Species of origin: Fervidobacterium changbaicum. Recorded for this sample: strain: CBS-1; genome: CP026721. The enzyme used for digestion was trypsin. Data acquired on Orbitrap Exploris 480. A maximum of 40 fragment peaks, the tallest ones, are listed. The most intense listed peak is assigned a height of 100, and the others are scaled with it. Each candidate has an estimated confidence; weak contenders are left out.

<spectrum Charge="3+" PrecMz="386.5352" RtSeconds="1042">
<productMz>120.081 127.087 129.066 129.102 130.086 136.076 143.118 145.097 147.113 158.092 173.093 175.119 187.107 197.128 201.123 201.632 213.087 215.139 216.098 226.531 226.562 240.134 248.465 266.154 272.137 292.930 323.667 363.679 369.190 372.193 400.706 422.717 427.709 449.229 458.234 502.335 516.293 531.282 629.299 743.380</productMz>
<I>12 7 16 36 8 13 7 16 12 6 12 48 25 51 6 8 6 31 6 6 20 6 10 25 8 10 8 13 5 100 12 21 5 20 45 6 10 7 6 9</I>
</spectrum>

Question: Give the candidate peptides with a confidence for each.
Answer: EIATPDEARR 99%

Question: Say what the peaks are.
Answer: y6^2 (372.193), y1 (175.119), y8^2 (458.234), a2 (215.139), y4^2 (266.154), y7^2 (422.717), y8-H2O^2 (449.229), AT-CO internal (145.097), y6-NH3^2 (363.679), AT internal (173.093), y6 (743.380), y3^2 (201.632), y5^2 (323.667), y5-NH3 (629.299), PD internal (213.087), y1-NH3 (158.092)

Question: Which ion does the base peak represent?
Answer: The signal at m/z 372.193 is annotated y6^2: the last 6 residues (PDEARR), charge 2+.

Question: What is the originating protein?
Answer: 3-keto-5-aminohexanoate cleavage protein (CBS1_00040, A0ABX5QU47), residues 256 to 265.